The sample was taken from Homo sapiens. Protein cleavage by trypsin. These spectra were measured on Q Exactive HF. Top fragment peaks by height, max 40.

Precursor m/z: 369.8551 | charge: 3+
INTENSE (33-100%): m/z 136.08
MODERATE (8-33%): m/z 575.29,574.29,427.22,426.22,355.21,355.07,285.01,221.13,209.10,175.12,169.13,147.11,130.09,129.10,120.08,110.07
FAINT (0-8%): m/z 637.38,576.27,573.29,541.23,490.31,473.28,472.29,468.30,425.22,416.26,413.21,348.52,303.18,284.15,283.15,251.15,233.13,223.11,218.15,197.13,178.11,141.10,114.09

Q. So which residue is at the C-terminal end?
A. Lysine, K.

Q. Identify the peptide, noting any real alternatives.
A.
- M[Oxidation]LESYLHAK | confident, 99%

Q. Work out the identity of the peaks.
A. 147.11 = y1, 218.15 = y2, 355.21 = y3, 178.11 = y3++, 468.30 = y4, 129.10 = y1-H2O, 130.09 = y1-NH3, 197.13 = b2-CH4SO, 576.27 = b5-CH4SO, 233.13 = a2, 348.52 = precursor-CH4SO+++, 110.07 = imm(H), 136.08 = imm(Y)